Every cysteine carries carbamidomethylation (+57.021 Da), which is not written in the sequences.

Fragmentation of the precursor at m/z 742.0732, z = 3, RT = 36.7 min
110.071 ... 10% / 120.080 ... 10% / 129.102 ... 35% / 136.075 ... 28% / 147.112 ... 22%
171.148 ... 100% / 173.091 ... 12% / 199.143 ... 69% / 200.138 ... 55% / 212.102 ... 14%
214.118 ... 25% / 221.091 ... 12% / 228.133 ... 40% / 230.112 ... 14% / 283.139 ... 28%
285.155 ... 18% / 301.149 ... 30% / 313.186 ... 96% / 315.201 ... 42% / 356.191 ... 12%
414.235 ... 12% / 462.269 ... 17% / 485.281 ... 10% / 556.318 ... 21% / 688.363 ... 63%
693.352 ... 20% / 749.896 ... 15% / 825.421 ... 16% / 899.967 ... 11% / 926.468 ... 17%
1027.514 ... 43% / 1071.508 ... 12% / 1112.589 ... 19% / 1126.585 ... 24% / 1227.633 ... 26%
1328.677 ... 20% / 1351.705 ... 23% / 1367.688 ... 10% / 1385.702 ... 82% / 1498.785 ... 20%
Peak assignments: 147.112 is y1+ +K; 315.201 is y3+ +PA; 462.269 is y4+ +F; 688.363 is y6+ +PE; 825.421 is y7+ +H; 926.468 is y8+ +T; 1027.514 is y9+ +T; 1126.585 is y10+ +V; 1227.633 is y11+ +T; 1328.677 is y12+ +T; 1385.702 is y13+ +G; 693.352 is y13++; 1498.785 is y14+ +I; 749.896 is y14++; 899.967 is y18++; 199.143 is b2+ +VV; 313.186 is b3+ +N; 129.102 is y1-H2O+; 200.138 is y2-H2O+; 1367.688 is y13-H2O+; 171.148 is a2+; 173.091 is int AT; 212.102 is int GAT-H2O; 214.118 is int VN; 228.133 is int NL; 230.112 is int GAT; 285.155 is int NLG; 301.149 is int GATA; 356.191 is int NLGA; 110.071 is immonium H; 120.080 is immonium F
Assignment: VVNLGATAIGTTVTTHPEFPAK (confident)
Modified residues: none; Explained intensity: 86%; Backbone bonds with an ion: 15 of 21; Observed mass: 2223.198 Da; Residues whose order the peaks leave open: G5-A8, P17-E18, P20-A21
Likely also present: YGAGAVLLKPAAPGTGMIAGGPVR [z=3] - 221.091 is b2+; 485.281 is y5+; 556.318 is y6+; 1112.589 is y12+; 1351.705 is y15+

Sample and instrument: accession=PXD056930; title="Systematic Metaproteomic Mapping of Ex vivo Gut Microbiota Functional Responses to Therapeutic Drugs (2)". The sample: organism: human gut metagenome; material: feces (ex vivo cultured gut microbiota). The protease here was trypsin. Note that the data were acquired on Orbitrap Exploris 480 with HCD fragmentation.